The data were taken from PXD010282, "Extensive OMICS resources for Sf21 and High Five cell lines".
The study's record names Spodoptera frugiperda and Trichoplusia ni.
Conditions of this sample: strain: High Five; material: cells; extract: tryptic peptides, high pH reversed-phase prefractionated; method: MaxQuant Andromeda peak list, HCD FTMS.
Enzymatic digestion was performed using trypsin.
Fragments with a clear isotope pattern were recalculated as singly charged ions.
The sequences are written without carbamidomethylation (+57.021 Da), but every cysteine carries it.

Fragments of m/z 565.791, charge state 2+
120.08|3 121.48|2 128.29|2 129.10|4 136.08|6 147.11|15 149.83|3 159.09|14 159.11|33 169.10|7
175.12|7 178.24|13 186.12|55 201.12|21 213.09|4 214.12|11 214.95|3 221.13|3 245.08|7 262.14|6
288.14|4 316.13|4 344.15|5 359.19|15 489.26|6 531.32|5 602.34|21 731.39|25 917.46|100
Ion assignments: 175.12 = y1, 489.26 = y3, 602.34 = y4, 731.39 = y5, 917.46 = y6, 214.12 = b2, 186.12 = a2, 288.14 = internal WE-CO, 316.13 = internal WE, 159.09 = immonium W
Plausible peptides:
#1 NVWELWQR 0.99
PTMs: none
Calculated monoisotopic mass: 1129.5669 Da
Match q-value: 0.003
Measured neutral mass: 1129.567 Da